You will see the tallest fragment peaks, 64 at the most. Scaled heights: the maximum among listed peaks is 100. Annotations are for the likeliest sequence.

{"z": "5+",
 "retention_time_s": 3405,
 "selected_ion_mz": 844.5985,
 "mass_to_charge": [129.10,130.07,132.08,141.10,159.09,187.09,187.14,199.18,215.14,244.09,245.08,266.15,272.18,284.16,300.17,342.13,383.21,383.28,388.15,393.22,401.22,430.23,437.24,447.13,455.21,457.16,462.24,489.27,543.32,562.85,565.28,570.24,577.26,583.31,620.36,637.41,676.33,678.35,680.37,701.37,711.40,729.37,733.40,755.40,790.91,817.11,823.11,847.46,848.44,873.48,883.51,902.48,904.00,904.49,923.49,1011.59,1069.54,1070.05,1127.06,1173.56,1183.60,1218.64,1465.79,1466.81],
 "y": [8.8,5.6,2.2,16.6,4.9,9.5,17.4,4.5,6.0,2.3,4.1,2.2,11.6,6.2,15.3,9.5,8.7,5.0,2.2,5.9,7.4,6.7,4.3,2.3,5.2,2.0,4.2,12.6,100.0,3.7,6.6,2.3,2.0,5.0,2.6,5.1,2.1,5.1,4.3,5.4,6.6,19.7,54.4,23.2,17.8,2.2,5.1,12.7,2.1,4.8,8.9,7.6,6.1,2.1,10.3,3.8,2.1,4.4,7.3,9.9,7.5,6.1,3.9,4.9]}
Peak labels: 543.32 -> y(5), 755.40 -> y(7) +PD, 883.51 -> y(8) +K, 1011.59 -> y(9) +K, 562.85 -> y(10)²⁺ +L, 620.36 -> y(11)²⁺ +D, 1465.79 -> y(13) +PE, 733.40 -> y(13)²⁺, 489.27 -> y(13)³⁺, 790.91 -> y(14)²⁺ +D, 847.46 -> y(15)²⁺ +L, 904.00 -> y(16)²⁺ +L, 1069.54 -> y(19)²⁺ +SDE, 1127.06 -> y(20)²⁺ +D, 1183.60 -> y(21)²⁺ +I, 300.17 -> b(2) +LW, 401.22 -> b(3) +T, 383.21 -> b(3)-H2O, 272.18 -> a(2), 187.14 -> TL-CO internal, 215.14 -> TL internal, 245.08 -> ED internal, 342.13 -> DPE internal, 388.15 -> SAND internal, 447.13 -> EDDS internal, 455.21 -> LDPE internal, 457.16 -> DPED internal, 583.31 -> PEDLK internal, 711.40 -> PEDLKK internal, 159.09 -> imm W, 1070.05 -> y(19)²⁺ iso1
Peptide call: LWTLSANDM[+15.9949]EDDSMDLIDSDELLDPEDLKKPDPASLR, 45%; LWTLSANDMEDDSM[+15.9949]DLIDSDELLDPEDLKKPDPASLR, 45%
The peaks do not settle the modification site.
Protein match: Anamorsin (CIAPIN1, Q6FI81); Taxon: Homo sapiens; Measured neutral mass: 4217.956 Da

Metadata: The material is from Homo sapiens. The peptides come from proteins digested with trypsin. Spectra were acquired by HCD fragmentation.